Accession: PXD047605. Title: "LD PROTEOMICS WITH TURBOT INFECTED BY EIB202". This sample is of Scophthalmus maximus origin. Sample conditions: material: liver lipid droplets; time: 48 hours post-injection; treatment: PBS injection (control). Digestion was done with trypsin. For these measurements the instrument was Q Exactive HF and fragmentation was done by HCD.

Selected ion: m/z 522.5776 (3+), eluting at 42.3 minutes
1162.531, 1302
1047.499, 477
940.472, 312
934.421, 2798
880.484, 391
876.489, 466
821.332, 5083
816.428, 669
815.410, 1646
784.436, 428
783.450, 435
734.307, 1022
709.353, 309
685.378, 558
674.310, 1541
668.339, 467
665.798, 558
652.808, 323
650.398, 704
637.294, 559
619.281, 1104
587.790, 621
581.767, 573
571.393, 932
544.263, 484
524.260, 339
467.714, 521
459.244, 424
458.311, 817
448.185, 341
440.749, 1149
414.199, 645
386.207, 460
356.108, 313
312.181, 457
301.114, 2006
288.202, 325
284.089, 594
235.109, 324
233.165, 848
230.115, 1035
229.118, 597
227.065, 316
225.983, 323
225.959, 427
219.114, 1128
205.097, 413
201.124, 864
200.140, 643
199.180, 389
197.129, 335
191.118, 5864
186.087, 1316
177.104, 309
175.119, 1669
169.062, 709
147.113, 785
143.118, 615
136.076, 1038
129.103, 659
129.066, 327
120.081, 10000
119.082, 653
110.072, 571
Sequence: AFGQDLLSDC(+57.02)FHR - near certain, 99%
Modified residues: carbamidomethylation on C10
Formula: C68H100N20O21S
Calculated monoisotopic mass: 1564.7093 Da
Matched intensity: 66%
Bond coverage: 10 of 12
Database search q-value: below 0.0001
Peak assignments:
175.119 → y1
312.181 → y2
459.244 → y3
619.281 → y4
734.307 → y5
821.332 → y6
934.421 → y7
467.714 → y7^2
1047.499 → y8
524.260 → y8^2
1162.531 → y9
581.767 → y9^2
674.310 → y11^2
219.114 → b2
637.294 → y10-17^2
665.798 → y11-17^2
191.118 → a2
177.104 → int. FG-28
186.087 → int. GQ
201.124 → int. LS
205.097 → int. FG
229.118 → int. DL
301.114 → int. GQD
414.199 → int. GQDL
448.185 → int. FGQD
110.072 → immonium H
120.081 → immonium F